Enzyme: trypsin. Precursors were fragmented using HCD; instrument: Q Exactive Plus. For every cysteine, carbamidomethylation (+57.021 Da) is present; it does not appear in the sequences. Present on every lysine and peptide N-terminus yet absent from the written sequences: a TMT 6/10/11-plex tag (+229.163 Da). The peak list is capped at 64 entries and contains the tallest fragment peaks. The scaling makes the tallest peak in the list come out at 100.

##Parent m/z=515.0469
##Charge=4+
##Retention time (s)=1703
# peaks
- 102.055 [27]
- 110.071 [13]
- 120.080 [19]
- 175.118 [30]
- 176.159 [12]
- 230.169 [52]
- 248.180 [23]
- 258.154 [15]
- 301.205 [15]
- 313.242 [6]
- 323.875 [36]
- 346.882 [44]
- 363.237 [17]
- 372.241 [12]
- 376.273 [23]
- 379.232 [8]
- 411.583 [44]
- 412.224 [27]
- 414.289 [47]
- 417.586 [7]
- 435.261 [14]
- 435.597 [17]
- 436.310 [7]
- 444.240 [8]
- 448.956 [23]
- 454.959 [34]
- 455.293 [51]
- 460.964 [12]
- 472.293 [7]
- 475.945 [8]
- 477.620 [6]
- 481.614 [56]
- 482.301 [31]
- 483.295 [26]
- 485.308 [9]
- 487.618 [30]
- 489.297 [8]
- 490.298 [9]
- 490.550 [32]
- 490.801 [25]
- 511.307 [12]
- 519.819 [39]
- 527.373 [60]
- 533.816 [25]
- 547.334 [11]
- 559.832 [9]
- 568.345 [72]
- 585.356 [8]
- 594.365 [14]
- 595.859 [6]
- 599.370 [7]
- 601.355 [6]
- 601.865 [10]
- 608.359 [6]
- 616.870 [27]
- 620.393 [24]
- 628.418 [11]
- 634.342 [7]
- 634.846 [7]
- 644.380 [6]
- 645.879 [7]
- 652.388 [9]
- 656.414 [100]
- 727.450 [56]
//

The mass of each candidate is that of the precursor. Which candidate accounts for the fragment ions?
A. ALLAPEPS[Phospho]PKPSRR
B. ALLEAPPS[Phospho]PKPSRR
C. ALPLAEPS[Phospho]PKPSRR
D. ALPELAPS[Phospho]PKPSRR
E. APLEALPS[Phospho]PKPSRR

B fits best.

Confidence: 98%
Explained peaks: {"immonium E": 102.055, "y1": 175.118, "tag ion": 230.169, "y4^2": 258.154, "b1": 301.205, "y6^3": 323.875, "b2": 414.289, "y9^3": 444.240, "y6^2": 485.308, "precursor-H3PO4^4": 490.550, "precursor-H3PO4^4 M+1": 490.801, "y7-H3PO4^2": 519.819, "b3": 527.373, "y8-H3PO4^2": 568.345, "y9-H3PO4^2": 616.870, "a4": 628.418, "y10-H3PO4^2": 652.388, "b4": 656.414, "b5": 727.450}